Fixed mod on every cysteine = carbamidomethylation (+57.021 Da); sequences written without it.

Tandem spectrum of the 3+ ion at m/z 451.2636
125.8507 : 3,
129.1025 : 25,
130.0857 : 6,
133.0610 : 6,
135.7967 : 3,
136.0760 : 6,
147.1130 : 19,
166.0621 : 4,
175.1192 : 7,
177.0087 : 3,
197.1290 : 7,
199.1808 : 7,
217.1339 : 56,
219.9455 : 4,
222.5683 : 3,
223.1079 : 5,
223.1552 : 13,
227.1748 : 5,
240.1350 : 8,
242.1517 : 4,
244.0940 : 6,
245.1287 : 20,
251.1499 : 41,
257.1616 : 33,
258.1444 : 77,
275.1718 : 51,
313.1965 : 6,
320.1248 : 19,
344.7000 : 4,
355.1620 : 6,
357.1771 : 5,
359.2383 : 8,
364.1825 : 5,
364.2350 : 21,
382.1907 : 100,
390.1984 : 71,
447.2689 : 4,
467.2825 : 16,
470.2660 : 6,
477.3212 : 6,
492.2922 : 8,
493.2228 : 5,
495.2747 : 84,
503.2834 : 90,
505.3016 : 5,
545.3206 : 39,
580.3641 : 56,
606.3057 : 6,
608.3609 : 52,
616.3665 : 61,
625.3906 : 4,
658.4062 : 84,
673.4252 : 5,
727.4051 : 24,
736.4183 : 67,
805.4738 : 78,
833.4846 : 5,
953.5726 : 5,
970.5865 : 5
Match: MLHLLQILDQK, 0.99
Mods: none
Error: -0.3 ppm
Bond coverage: 9 of 10
Explained peaks: 382.1907 (b3), 503.2834 (y4), 495.2747 (b4), 258.1444 (y2-NH3), 390.1984 (y3), 736.4183 (b6), 616.3665 (y5), 580.3641 (a5), 217.1339 (a2), 608.3609 (b5), 275.1718 (y2), 251.1499 (LH internal), 545.3206 (y9-H2O^2), 257.1616 (y2-H2O), 129.1025 (y1-H2O), 727.4051 (y6-NH3), 364.2350 (LHL internal), 245.1287 (b2), 147.1130 (y1), 467.2825 (a4), 223.1552 (LH-CO internal), 492.2922 (HLLQ internal), 199.1808 (LL-CO internal), 244.0940 (DQ internal), 477.3212 (LHLL internal), 130.0857 (y1-NH3), 357.1771 (LDQ internal), 953.5726 (y8-NH3), 227.1748 (LL internal), 970.5865 (y8), 364.1825 (b3-H2O), 242.1517 (LQ internal)

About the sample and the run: The study covers Spodoptera frugiperda and Trichoplusia ni. Sample details: strain: High Five; material: cells; extract: tryptic peptides, high pH reversed-phase prefractionated; method: MaxQuant Andromeda peak list, HCD FTMS. Cleaved with trypsin. Fragment m/z values are singly charged equivalents where a charge could be assigned, and as recorded otherwise.